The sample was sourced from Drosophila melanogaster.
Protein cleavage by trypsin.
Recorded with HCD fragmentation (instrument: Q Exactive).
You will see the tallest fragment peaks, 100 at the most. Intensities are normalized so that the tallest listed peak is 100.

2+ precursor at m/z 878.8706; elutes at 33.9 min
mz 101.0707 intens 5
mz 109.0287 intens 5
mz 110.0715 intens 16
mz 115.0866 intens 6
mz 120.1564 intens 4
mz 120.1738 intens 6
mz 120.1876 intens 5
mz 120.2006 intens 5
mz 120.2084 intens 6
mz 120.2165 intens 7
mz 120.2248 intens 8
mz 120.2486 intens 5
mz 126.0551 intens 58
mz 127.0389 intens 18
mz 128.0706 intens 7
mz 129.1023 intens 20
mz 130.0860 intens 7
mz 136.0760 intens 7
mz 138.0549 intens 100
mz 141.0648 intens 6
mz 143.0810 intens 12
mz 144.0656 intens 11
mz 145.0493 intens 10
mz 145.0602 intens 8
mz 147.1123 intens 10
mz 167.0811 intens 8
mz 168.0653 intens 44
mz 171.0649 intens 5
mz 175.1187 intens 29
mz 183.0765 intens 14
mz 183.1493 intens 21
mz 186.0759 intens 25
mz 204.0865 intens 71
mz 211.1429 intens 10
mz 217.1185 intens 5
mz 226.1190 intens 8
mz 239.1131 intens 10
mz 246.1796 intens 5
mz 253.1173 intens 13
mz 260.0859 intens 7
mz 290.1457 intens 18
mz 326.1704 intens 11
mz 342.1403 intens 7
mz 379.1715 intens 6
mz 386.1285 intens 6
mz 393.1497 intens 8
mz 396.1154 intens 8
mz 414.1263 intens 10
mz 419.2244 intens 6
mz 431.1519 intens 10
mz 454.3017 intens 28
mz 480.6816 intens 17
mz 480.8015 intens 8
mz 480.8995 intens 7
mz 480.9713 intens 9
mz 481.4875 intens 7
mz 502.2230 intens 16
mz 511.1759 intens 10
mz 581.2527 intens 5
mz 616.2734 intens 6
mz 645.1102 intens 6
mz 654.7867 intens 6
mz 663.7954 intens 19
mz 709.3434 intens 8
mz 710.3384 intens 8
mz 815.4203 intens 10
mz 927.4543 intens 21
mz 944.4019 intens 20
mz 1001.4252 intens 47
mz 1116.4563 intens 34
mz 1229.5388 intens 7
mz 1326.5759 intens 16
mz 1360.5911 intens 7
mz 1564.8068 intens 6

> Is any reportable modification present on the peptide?
None to report.

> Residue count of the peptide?
Residues: 18.

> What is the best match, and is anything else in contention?
SGDGNPIDGPSGSNPDDR
Match confidence: high, 99%

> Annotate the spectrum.
- 145.0602: b2
- 175.1187: y1
- 260.0859: b3
- 290.1457: y2
- 326.1704: int PID
- 414.1263: b5-NH3
- 431.1519: b5
- 502.2230: y4
- 511.1759: b6-NH3
- 616.2734: y5
- 654.7867: y13-H2O^2
- 663.7954: y13^2
- 944.4019: y9
- 1001.4252: y10
- 1116.4563: y11
- 1229.5388: y12
- 1326.5759: y13

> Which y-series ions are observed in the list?
y1, y2, y4, y5, y9, y10, y11, y12 and y13.

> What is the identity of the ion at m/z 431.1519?
m/z 431.1519: b5, the first 5 residues (SGDGN), charge 1+.

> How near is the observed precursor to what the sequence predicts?
Calc. m/z 878.8721, error -1.7 ppm.